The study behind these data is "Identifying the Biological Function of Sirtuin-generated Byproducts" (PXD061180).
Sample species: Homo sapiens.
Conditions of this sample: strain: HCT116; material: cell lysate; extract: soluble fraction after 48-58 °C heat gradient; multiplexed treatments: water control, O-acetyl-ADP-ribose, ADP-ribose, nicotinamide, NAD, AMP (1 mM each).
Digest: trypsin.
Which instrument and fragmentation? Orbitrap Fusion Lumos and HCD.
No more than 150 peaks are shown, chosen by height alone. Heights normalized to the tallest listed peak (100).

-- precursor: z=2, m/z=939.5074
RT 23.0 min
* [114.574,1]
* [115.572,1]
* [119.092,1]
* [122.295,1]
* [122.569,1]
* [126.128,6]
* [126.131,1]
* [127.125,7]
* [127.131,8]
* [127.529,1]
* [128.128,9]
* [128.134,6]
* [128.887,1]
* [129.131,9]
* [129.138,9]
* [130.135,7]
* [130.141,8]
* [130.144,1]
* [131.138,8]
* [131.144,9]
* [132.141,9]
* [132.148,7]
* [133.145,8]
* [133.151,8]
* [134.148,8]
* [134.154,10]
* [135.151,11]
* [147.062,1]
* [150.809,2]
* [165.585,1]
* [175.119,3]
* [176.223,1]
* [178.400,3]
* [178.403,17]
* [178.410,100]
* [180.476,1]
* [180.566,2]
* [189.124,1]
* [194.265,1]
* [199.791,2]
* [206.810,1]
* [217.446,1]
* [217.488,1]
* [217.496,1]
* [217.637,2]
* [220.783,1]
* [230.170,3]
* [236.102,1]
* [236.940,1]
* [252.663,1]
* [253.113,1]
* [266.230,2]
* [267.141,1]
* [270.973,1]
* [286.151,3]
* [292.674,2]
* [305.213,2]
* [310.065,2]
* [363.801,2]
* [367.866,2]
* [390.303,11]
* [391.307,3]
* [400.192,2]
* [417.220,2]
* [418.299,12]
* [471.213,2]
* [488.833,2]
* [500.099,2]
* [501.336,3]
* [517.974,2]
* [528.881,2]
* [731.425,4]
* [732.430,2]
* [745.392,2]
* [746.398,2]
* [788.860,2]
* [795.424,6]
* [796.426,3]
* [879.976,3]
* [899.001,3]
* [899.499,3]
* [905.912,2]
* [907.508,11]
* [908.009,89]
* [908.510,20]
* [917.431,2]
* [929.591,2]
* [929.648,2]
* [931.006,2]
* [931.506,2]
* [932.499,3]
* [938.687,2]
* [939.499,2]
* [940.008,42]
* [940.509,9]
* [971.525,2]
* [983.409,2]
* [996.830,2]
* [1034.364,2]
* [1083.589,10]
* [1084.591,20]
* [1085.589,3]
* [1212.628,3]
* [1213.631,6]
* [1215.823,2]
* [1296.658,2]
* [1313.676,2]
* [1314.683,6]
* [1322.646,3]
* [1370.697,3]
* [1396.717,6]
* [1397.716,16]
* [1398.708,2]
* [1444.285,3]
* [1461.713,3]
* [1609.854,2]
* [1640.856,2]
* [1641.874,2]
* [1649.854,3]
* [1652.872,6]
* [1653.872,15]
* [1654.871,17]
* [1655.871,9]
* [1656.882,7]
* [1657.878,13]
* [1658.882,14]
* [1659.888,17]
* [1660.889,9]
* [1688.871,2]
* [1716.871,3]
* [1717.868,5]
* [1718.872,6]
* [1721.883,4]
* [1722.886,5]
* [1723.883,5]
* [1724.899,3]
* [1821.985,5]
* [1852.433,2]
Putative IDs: {"[+304.2071]-IM[+15.9949]TEPQITQVNQR": 0.90}
PTMs: a TMTpro tag on the N-terminus and oxidation on M2; Formula: C73[13C]7H137N21[15N]2O26S; Calculated monoisotopic mass: 1877.0001 Da; Intensity explained: 29%; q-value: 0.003; From protein: Peroxisomal acyl-coenzyme A oxidase 1 (ACOX1, Q15067); Position in protein: 579-591
Fragment assignments:
175.12  y1
417.22  y3
745.39  y6
1083.59  y9
1212.63  y10
1313.68  y11
418.30  b1
795.42  b4
286.15  y2-NH3
400.19  y3-NH3
1296.66  y11-NH3
1396.72  y12-CH4SO
501.34  b2-CH4SO
731.43  b4-CH4SO
390.30  a1
907.51  p-CH4SO(2+)
305.21  cleaved tag
126.13  reporter
126.13  reporter
127.13  reporter
127.13  reporter
128.13  reporter
128.13  reporter
129.13  reporter
129.14  reporter
130.14  reporter
130.14  reporter
130.14  reporter
131.14  reporter
131.14  reporter
132.14  reporter
132.15  reporter
133.15  reporter
133.15  reporter
134.15  reporter
134.15  reporter
135.15  reporter
391.31  a1 M+1
732.43  b4-CH4SO M+1
746.40  y6 M+1
796.43  b4 M+1